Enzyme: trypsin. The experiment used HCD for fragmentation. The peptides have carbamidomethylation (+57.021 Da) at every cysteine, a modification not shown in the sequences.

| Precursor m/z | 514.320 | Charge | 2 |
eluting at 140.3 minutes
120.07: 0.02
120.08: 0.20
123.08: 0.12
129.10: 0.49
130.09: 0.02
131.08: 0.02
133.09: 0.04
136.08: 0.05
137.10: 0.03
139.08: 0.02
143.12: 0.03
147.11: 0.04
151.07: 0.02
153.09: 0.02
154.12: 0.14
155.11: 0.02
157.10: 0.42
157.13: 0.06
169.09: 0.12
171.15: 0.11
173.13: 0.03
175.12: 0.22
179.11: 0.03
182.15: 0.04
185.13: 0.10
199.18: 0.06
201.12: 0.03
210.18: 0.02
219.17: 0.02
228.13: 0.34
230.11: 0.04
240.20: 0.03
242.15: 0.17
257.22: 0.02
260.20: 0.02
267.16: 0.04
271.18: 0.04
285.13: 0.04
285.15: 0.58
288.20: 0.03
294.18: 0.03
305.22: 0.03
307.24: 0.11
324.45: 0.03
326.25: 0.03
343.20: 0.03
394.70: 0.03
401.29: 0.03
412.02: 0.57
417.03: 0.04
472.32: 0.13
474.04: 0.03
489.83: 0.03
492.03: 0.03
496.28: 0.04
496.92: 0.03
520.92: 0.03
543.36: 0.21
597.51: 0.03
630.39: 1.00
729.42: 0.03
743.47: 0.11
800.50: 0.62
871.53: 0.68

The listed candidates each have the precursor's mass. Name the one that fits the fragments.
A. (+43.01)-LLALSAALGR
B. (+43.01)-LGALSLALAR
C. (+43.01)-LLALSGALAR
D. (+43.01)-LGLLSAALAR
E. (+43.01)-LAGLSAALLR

Answer: E
Matched fragment ions of the b and y series: 3 for A, 7 for B, 3 for C, 3 for D and 12 for E.

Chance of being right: 90%
Assigned peaks:
ion	m/z
a1	129.10
b1	157.10
AL-CO internal	157.13
LS-CO internal	173.13
y1	175.12
AL internal	185.13
LS internal	201.12
b2	228.13
SAA internal	230.11
AGL internal	242.15
y2-NH3	271.18
b3	285.15
y2	288.20
LSAA internal	343.20
y3	401.29
y4	472.32
y5	543.36
y6	630.39
y7	743.47
y8	800.50
y9	871.53